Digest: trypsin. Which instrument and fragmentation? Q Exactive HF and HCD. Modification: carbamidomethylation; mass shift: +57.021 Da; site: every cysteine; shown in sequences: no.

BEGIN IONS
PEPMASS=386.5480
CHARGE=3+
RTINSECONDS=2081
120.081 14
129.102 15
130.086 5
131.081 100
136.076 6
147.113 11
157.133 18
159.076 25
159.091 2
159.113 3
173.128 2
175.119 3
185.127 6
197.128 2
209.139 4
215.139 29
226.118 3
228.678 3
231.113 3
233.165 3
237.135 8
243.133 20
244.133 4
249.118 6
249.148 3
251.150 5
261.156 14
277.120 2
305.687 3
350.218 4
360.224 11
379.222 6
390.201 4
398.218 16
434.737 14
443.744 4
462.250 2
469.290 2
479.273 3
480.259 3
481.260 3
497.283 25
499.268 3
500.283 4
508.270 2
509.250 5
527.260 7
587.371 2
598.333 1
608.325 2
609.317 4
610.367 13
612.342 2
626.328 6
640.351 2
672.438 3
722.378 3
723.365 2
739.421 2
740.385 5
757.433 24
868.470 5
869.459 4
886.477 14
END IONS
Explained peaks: 120.081: Imm-F, 129.102: y1-H2O, 130.086: y1-NH3, 131.081: y2++, 147.113: y1, 157.133: internal-AL-CO, 159.076: b2, 185.127: internal-AL, 209.139: internal-HV-CO, 215.139: internal-LE-CO, 237.135: internal-HV, 243.133: internal-LE, 249.148: y4++, 251.150: internal-LH, 261.156: y2, 277.120: internal-EF, 305.687: y5++, 350.218: internal-LHV, 360.224: y3, 379.222: y6++, 390.201: internal-LEF, 398.218: internal-FLH, 434.737: y7-H2O++, 443.744: y7++, 479.273: y4-H2O, 480.259: y4-NH3, 497.283: y4, 500.283: y8++, 527.260: internal-EFLH, 610.367: y5, 757.433: y6, 868.470: y7-H2O, 869.459: y7-NH3, 886.477: y7
Assignment: SALEFLHVNK
Certainty: 99%
Alternative assignments: none
Mods: none | Calculated monoisotopic mass: 1156.6241 Da | Bond coverage: 8 of 9 | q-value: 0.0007 | Precursor neutral mass: 1156.622 Da | Order taken from the database: S1-A2